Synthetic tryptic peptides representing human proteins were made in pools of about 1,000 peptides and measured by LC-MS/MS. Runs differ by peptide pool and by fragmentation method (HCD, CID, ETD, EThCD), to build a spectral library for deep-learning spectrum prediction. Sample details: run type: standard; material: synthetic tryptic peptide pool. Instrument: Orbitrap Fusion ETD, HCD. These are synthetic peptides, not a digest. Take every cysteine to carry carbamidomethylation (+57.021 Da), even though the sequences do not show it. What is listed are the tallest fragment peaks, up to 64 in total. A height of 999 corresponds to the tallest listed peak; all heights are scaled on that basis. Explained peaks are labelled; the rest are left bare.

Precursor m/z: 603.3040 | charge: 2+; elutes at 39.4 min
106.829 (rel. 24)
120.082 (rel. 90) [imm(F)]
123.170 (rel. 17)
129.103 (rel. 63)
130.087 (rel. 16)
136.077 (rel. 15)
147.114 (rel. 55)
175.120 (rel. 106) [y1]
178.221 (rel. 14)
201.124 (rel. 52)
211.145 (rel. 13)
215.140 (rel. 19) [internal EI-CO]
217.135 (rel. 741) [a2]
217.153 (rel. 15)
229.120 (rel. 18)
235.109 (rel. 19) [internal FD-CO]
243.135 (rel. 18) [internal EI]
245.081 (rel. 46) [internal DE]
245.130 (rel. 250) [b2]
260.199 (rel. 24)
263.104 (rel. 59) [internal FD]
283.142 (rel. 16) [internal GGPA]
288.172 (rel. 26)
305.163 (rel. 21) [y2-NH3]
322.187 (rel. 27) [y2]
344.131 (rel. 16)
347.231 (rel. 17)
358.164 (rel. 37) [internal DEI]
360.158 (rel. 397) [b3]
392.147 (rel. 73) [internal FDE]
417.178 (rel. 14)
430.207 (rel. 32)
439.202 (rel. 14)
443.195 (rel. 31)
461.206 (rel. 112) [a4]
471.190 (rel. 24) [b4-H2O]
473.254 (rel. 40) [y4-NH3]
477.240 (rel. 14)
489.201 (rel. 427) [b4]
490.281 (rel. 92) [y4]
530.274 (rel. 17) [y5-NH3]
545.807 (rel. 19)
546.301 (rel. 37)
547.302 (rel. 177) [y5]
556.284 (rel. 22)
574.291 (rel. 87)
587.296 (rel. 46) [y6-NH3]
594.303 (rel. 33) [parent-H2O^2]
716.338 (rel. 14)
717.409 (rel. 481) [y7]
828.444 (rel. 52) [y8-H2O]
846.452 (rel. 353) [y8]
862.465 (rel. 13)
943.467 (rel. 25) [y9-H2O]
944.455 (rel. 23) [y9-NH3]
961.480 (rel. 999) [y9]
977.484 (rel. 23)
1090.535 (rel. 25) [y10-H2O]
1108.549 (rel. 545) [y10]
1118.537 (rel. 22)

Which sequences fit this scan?
PFDEIGGPAFR, 99%